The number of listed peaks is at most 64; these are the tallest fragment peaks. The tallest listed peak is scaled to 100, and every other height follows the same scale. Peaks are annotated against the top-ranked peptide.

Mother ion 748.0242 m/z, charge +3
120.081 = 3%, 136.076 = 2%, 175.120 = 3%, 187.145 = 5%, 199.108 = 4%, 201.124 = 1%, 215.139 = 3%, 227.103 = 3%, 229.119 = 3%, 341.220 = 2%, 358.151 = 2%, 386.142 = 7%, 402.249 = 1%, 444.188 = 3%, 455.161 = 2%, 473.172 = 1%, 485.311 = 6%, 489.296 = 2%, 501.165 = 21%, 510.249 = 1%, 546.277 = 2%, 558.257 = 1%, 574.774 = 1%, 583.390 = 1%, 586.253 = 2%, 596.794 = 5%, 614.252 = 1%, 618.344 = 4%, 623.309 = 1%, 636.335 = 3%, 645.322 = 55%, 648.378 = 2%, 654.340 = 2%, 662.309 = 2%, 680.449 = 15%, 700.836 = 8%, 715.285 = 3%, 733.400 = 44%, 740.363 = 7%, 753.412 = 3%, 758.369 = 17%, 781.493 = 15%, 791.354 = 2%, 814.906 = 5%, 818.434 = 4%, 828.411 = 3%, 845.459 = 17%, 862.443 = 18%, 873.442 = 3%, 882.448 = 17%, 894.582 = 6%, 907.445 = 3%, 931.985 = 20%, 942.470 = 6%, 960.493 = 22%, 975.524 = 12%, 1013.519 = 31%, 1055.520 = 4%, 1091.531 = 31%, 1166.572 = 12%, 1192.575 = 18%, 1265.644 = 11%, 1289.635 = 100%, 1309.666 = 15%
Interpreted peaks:
175.120 → y1
199.108 → int. PT
201.124 → int. LD-28
227.103 → int. PE
229.119 → int. LD
386.142 → b3
473.172 → a4
489.296 → y3
501.165 → b4
546.277 → y8(2+)
558.257 → int. PTMDL
586.253 → a5
596.794 → y9(2+)
614.252 → b5
618.344 → y4
645.322 → y10(2+)
700.836 → y11-18(2+)
758.369 → y12(2+)
814.906 → y13(2+)
845.459 → y6
862.443 → y14-18(2+)
942.470 → y7-18
960.493 → y7
1091.531 → y8
1192.575 → y9
1289.635 → y10
Candidate peptides:
  C[+39.9949]ELDLLPEPTMDLNEWKR | medium, 70%
  something else | very low, 30%

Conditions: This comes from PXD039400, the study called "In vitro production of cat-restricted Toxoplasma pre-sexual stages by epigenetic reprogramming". The study's record names Homo sapiens and Toxoplasma gondii RH. The sample: strain: RH AP2XII-1 mAID / AP2XI-2 mAID; material: infected human foreskin fibroblast cells; genotype: AP2XII-1 and AP2XI-2 conditional double knockdown (auxin-inducible degron); treatment: indole-3-acetic acid (AP2 depletion); time: 48 h; medium: DMEM with 10% fetal bovine serum. Enzyme: trypsin. The mass spectrometer was Q Exactive HF.